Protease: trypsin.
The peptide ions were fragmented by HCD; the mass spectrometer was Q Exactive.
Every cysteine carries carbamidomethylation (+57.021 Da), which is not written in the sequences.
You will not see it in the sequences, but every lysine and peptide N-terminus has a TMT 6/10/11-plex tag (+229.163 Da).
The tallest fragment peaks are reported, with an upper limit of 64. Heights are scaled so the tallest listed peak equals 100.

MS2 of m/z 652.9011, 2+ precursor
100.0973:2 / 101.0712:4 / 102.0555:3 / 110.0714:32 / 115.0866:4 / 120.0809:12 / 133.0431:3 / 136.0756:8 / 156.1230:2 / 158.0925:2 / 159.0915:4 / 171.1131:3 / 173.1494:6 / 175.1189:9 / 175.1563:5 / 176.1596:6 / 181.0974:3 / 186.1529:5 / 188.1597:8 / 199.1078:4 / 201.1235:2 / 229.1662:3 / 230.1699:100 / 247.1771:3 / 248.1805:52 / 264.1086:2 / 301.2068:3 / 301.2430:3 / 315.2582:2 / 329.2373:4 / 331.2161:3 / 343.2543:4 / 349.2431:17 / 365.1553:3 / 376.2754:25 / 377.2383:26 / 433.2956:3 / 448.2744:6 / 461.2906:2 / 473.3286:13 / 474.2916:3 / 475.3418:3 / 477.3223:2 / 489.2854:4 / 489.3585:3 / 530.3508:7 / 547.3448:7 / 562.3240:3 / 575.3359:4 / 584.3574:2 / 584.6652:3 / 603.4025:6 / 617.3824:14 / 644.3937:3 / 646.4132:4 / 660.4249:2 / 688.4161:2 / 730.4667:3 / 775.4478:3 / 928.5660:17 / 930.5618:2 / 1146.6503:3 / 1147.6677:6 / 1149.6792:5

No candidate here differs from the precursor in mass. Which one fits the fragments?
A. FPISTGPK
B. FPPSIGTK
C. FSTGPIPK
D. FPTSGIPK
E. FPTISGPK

Best fit: E
Matched b and y ion counts: 7 for A, 5 for B, 4 for C, 7 for D and 11 for E.

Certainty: secure
Peak labels: whole tag = 230.1699; b1+ = 377.2383; y1+ = 376.2754; y7+ = 928.5660; a1+ = 349.2431; y4+ = 617.3824; y2+ = 473.3286; F immonium = 120.0809; y3+ = 530.3508; a3+ = 547.3448; b3+ = 575.3359; y5+ = 730.4667; b2+ = 474.2916; b5+ = 775.4478; precursor-NH3++ = 644.3937; b4+ = 688.4161; a4+ = 660.4249